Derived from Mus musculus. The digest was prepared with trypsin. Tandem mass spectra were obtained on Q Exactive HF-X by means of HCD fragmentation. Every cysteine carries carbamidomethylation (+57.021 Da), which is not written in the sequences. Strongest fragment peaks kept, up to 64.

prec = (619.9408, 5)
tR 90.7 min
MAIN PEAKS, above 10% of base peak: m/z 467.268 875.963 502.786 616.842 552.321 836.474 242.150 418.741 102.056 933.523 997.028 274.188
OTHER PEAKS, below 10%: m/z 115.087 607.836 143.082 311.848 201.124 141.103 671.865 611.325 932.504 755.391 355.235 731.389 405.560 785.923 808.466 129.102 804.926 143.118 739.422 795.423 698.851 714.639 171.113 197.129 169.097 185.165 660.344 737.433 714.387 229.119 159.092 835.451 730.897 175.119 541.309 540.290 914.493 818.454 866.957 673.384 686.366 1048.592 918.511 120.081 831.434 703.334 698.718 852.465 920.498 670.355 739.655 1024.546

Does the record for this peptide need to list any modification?
No, there is none to report.

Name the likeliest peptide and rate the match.
AAVLWELHKPFTIEDIEVAPPKAHEVR (99%)

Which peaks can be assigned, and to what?
102.06	immonium E
115.09	a2
120.08	immonium F
141.10	internal AP-28
143.08	b2
143.12	internal AV-28
159.09	immonium W
169.10	internal AP
171.11	internal AV
175.12	y1
201.12	internal DI-28
229.12	internal DI
242.15	b3
274.19	y2
311.85	y8^3
355.24	b4
418.74	y7^2
467.27	y8^2
502.79	y9^2
540.29	y4
541.31	b5
552.32	y10^2
607.84	y11-18^2
611.33	y5
616.84	y11^2
660.34	internal PPKAHE
670.36	b6
673.38	y12^2
703.33	internal PFTIED
730.90	y13^2
739.42	y6
795.42	y14^2
818.45	b14^2
836.47	y7
852.47	y22^3
866.96	b15-18^2
875.96	b15^2
914.49	y23^3
920.50	b8
932.50	b16^2
933.52	y8
997.03	b17^2
1024.55	y18^2
1048.59	b9

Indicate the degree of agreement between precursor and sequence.
The calculated value is m/z 619.9394, and the resulting error is +2.3 ppm.

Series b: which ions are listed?
b2, b3, b4, b5, b6, b8, b9, b14, b15, b16 and b17.

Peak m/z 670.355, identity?
m/z 670.355 is labelled b6, which refers to the first 6 residues (AAVLWE), charge 1+.

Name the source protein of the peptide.
Alcohol dehydrogenase 1 (Adh1, P00329), residues 12 to 38.